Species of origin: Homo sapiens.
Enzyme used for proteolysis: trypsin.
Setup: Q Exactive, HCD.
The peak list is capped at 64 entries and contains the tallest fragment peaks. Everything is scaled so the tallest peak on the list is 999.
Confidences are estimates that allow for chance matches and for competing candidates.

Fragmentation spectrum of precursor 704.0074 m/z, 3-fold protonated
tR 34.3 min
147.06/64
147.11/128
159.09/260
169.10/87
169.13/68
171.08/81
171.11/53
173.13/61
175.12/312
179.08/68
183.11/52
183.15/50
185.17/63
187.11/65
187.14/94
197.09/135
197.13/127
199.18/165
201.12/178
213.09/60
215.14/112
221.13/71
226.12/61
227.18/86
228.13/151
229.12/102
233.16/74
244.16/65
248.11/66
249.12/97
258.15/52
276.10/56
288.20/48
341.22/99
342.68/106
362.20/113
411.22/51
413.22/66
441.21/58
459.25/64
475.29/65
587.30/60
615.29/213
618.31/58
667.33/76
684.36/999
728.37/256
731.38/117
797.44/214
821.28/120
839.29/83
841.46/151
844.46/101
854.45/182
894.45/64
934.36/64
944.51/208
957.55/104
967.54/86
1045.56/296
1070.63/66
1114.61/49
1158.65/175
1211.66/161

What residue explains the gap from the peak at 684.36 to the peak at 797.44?
The interval measures 113.08 and matches leucine or isoleucine (L/I), residue mass 113.08.

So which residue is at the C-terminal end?
Arginine, R.

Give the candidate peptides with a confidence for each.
{"C(pam)TSDMETILTFIPQFHR": "99%"}

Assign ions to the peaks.
147.06	a1
175.12	y1
248.11	a2
276.10	b2
342.68	y5^2+
459.25	y3
475.29	int ILTF
587.30	y4
667.33	y5-17
684.36	y5
797.44	y6
821.28	b7-18
839.29	b7
934.36	b8-18
944.51	y7
1045.56	y8
1158.65	y9

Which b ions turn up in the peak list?
b2 and b7.

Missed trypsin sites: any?
No missed sites.

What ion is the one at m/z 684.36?
Identity of m/z 684.36: y5 - the last 5 residues (PQFHR), charge 1+.

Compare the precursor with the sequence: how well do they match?
The error is -0.9 ppm, given a calculated m/z of 704.0081.